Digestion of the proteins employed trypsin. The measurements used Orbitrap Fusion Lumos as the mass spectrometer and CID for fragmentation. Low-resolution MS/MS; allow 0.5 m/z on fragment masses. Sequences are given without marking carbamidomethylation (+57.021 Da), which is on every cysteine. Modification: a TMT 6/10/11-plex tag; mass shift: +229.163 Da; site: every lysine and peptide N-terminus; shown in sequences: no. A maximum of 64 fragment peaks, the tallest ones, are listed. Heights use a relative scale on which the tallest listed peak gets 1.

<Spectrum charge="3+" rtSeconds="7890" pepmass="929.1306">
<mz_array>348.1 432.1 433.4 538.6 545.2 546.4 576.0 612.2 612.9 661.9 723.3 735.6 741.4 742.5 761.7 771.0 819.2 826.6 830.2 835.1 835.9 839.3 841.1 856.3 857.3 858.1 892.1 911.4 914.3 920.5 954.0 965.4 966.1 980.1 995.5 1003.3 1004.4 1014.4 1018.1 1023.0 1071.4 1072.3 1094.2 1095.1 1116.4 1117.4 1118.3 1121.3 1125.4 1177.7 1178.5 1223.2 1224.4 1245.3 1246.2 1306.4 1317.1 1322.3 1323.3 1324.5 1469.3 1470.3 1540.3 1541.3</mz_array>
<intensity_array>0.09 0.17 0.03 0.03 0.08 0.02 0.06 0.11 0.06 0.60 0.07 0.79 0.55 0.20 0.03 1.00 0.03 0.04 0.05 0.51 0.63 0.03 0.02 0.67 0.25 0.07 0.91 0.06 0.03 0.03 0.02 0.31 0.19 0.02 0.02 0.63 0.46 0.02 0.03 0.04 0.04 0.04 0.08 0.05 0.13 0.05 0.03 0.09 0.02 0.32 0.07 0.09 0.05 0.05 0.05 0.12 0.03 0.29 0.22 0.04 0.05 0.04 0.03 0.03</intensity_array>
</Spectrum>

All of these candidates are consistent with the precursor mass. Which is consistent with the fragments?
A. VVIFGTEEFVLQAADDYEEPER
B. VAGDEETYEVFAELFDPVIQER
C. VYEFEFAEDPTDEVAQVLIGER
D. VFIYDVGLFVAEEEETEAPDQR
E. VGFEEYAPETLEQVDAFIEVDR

B, that is, VAGDEETYEVFAELFDPVIQER. The number of matched b and y ions is 3 for A, 14 for B, 2 for C, 1 for D and 2 for E.

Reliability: secure
Ions assigned:
432.1  y3
545.2  y4
546.4  y4 isotope
612.2  b9 2+
661.9  b10 2+
735.6  b11 2+
741.4  y6
742.5  y6 isotope
761.7  b12-H2O 2+
771.0  b12 2+
830.2  b6
835.9  b13 2+
839.3  y7-NH3
856.3  y7
857.3  y7 isotope
892.1  b14 2+
965.4  b15 2+
1003.3  y8
1004.4  y8 isotope
1023.0  b16 2+
1071.4  b17 2+
1094.2  b8
1095.1  b8 isotope
1116.4  y9
1117.4  y9 isotope
1121.3  b18 2+
1177.7  b19 2+
1223.2  b9
1224.4  b9 isotope
1245.3  y10
1306.4  b21 2+
1322.3  b10
1323.3  b10 isotope